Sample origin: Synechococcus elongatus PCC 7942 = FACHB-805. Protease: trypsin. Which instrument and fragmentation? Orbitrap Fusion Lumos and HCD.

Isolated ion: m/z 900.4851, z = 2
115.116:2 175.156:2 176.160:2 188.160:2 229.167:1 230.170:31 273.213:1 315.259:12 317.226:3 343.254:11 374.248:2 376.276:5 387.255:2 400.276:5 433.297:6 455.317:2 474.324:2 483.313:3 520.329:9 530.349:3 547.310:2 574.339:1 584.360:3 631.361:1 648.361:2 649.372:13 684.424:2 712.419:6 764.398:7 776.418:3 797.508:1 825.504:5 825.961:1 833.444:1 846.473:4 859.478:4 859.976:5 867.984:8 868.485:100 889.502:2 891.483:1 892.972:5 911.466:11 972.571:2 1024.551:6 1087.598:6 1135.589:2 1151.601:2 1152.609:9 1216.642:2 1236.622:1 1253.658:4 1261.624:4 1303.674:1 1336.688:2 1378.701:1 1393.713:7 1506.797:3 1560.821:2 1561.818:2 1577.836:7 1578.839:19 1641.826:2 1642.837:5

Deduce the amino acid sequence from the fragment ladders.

With a charge of 2+, the precursor at m/z 900.4851 amounts to 1798.956 Da as a neutral molecule.

y ions: C-terminus first, starting mass water plus a proton (19.018):
y1 376.276: +357.258 = K(+229.16)
y2 433.297: +57.021 = G
y3 520.329: +87.032 = S
y4 649.372: +129.043 = E
y5 764.398: +115.026 = D
y6 911.466: +147.068 = F
y7 1024.551: +113.085 = L/I
y8 1152.609: +128.058 = Q
y9 1253.658: +101.049 = T
MH+ - last y ion: 546.30 = an unassigned stretch

b series, reading in from the N-terminus, initial value a proton (1.007):
b1 343.254: +342.247 = L/I with the terminal +229.16
b2 400.276: +57.022 = G
b3 547.310: +147.034 = M(+15.99)
b4 648.361: +101.051 = T
b5 776.418: +128.057 = Q
b6 889.502: +113.084 = L/I
b8 1151.601: +262.099 = a gap that could be D + F, or M + M

For the matched peptide, [+229.1629]-LGM[+15.9949]TQIFDESGK[+229.1629], the calculated mass is 1798.954 Da. Note that the steps do not separate L from I.

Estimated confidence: 99%
Assignments:
376.28,y1
433.30,y2
520.33,y3
649.37,y4
764.40,y5
911.47,y6
1024.55,y7
1152.61,y8
1253.66,y9
343.25,b1
400.28,b2
547.31,b3
648.36,b4
776.42,b5
889.50,b6
1151.60,b8
631.36,y4-H2O
1135.59,y8-NH3
1236.62,y9-NH3
1336.69,y10-CH4SO
1393.71,y11-CH4SO
483.31,b3-CH4SO
584.36,b4-CH4SO
712.42,b5-CH4SO
825.50,b6-CH4SO
972.57,b7-CH4SO
1087.60,b8-CH4SO
1216.64,b9-CH4SO
1303.67,b10-CH4SO
315.26,a1
868.49,prec-CH4SO²⁺
891.48,prec-H2O²⁺
230.17,intact tag